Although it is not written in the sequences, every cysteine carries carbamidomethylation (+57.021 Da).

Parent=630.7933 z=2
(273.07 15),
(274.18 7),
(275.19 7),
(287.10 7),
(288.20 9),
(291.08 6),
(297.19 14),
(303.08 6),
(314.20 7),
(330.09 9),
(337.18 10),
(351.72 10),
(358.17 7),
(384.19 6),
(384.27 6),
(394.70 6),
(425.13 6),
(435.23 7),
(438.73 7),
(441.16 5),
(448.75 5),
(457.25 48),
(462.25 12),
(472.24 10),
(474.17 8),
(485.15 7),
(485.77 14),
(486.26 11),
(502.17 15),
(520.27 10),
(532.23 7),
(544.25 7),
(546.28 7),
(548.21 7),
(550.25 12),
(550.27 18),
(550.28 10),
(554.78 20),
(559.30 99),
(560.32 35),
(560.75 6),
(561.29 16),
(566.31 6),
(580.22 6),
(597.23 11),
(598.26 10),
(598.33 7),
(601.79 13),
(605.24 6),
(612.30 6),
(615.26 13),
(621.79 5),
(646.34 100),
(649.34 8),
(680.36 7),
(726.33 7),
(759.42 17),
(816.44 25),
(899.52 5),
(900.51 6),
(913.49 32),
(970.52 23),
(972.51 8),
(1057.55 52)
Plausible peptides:
1. (carb)-CSGPGLSPGMVR - 90%
Monoisotopic mass: 1259.5751 Da
Precursor error: -2.4 ppm
Matched intensity: 54%
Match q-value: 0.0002
Precursor neutral mass: 1259.572 Da
Order not shown by the fragments: G9-R12
Peaks accounted for: b_2-H2O = 273.07; b_2 = 291.08; b_3-H2O = 330.09; y_9(2+) = 457.25; y_4 = 462.25; a_5 = 474.17; b_5 = 502.17; y_11-H2O(2+) = 520.27; y_5 = 559.30; b_6 = 615.26; precursor-H2O(2+) = 621.79; y_6 = 646.34; y_7 = 759.42; y_8 = 816.44; y_9 = 913.49; y_10 = 970.52; y_11 = 1057.55

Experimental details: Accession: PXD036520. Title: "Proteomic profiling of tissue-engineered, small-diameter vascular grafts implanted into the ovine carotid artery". The sample under study is from Ovis aries. The digesting enzyme was trypsin. Instrument = timsTOF Pro.